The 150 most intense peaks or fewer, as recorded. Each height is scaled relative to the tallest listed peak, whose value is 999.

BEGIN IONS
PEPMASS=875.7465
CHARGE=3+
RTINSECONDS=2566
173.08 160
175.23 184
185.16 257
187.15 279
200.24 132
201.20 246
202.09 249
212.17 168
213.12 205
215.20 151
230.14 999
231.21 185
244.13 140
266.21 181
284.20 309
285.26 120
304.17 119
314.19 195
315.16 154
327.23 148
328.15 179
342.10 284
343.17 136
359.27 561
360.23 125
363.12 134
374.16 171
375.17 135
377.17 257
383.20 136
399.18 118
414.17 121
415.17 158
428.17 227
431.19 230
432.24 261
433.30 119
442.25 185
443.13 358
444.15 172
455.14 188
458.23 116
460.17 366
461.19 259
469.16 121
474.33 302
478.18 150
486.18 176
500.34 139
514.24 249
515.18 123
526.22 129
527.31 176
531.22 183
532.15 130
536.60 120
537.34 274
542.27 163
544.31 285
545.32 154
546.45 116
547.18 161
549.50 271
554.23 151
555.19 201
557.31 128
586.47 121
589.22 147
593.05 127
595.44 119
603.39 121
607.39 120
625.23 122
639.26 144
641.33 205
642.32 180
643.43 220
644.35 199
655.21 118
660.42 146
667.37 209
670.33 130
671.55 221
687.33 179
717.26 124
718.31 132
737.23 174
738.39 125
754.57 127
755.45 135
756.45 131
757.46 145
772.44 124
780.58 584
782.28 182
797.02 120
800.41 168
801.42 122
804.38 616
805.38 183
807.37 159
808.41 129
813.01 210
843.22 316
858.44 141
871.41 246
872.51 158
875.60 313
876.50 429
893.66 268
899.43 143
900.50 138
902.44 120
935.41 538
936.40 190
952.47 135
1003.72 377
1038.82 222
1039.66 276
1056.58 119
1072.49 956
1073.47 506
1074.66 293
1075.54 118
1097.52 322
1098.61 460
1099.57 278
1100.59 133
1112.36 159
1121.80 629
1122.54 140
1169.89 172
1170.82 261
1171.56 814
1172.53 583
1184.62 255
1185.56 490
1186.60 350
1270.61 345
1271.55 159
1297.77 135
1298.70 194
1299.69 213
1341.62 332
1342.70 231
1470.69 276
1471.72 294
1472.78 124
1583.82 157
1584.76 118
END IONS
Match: DNFTAAGYTTLEAVVHMSQDDLAR [0.99]
Mods: none
Chemical formula: C112H173N31O40S
Monoisotopic mass: 2624.2177 Da
Order not fixed by the main ion series: D1-N2, G7-Y8, L22-A23
Annotation: 175.23: y1 +R; 359.27: y3 +LA; 474.33: y4 +D; 589.22: y5 +D; 717.26: y6 +Q; 804.38: y7 +S; 935.41: y8 +M; 1072.49: y9 +H; 1171.56: y10 +V; 1270.61: y11 +V; 1341.62: y12 +A; 671.55: y12++; 1470.69: y13 +E; 1583.82: y14 +L; 843.22: y15++ +T; 893.66: y16++ +T; 1003.72: y18++ +GY; 230.14: b2 +DN; 377.17: b3 +F; 478.18: b4 +T; 460.17: b4-H2O; 531.22: b5-H2O; 202.09: a2; 360.23: y3 iso1; 805.38: y7 iso1; 936.40: y8 iso1; 1073.47: y9 iso1; 1172.53: y10 iso1; 1271.55: y11 iso1; 1342.70: y12 iso1; 1471.72: y13 iso1; 1584.76: y14 iso1

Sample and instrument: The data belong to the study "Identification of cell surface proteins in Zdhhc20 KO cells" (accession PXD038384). The specimen is from Mus musculus. Cell surface proteins biotinylated with Sulfo-NHS-SS-biotin and enriched, then digested; about 1 µg loaded on Evotips and separated on an Evosep One (15 cm column, 44 min) coupled to an Orbitrap Fusion Lumos, positive mode, with ion trap CID MS2. Sample conditions: material: pancreatic cancer cells; genotype: wild type (parental); extract: cell surface biotinylation enrichment. Proteolytic enzyme: trypsin. These are HCD spectra acquired on Orbitrap Fusion Lumos. Low-resolution MS/MS; allow 0.5 m/z on fragment masses.